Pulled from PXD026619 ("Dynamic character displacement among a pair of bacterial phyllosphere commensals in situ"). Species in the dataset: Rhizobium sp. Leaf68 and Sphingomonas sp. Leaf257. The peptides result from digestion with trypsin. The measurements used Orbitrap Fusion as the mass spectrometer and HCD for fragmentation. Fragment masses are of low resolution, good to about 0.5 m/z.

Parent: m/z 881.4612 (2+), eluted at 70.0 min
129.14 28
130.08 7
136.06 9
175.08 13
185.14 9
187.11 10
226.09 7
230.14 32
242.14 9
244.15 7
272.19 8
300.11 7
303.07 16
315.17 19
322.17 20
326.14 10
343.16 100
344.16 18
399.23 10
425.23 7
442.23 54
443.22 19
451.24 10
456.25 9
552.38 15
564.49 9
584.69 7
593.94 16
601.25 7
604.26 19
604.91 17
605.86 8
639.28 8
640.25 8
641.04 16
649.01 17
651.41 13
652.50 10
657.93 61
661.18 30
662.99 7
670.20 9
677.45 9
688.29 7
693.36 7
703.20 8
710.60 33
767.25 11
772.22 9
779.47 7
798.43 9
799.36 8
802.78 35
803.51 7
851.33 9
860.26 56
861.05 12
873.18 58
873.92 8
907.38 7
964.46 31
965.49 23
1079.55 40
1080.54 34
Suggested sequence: [+43.0058]-DAIVLKDGQQVTEFR
Conf.: highly likely, 85%
Not ruled out: anything else (less likely, 15%)
Modifications: carbamylation on the N-terminus
Molecular formula: C76H124N22O26
Calculated monoisotopic mass: 1760.9057 Da
Mass error: +1.2 ppm
Explained intensity: 48%
Bonds covered: 14 of 14
Precursor neutral mass: 1760.908 Da
Fragment annotation: y(1)+ 175.08 | b(2)+ 230.14 | a(3)+ 315.17 | y(2)+ 322.17 | b(3)+ 343.16 | b(4)-NH3+ 425.23 | b(4)+ 442.23 | b(4)+ iso1 443.22 | y(3)+ 451.24 | y(4)+ 552.38 | y(10)++ 604.26 | y(5)+ 651.41 | y(11)++ 661.18 | y(12)++ 710.60 | y(6)+ 779.47 | b(7)+ 798.43 | y(14)++ 802.78 | y(7)+ 907.38 | y(8)+ 964.46 | y(9)+ 1079.55 | y(9)+ iso1 1080.54